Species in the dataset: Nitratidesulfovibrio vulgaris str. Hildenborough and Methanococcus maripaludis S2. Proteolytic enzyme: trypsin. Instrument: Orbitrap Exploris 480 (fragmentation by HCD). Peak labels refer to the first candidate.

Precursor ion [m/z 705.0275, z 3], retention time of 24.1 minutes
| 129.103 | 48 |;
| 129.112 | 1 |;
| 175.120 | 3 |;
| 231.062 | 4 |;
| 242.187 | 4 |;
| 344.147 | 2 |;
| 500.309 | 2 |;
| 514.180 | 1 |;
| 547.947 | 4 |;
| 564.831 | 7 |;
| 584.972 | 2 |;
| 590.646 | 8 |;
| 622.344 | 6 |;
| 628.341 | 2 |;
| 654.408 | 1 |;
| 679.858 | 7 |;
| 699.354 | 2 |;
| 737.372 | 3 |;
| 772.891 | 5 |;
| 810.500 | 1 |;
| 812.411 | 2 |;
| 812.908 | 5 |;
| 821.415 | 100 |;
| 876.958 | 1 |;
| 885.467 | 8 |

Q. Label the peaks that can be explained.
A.
175.120	y1+ +R
500.309	y9++
564.831	y10++ +E
622.344	y11++ +D
679.858	y12++ +D
737.372	y13++ +D
772.891	y14++ +A
821.415	y15++ +P
885.467	y16++ +K
590.646	y16+++
628.341	y17+++ +I
231.062	b2+ +DD
344.147	b3+ +I
654.408	y5-NH3+
810.500	y7-NH3+
812.411	y15-H2O++
812.908	y15-NH3++
876.958	y16-NH3++
699.354	p-NH3+++
242.187	int. IK
514.180	int. PADDD

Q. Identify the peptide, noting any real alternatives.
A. DDIKPADDDETAGVNIIRR
Confidence: 99%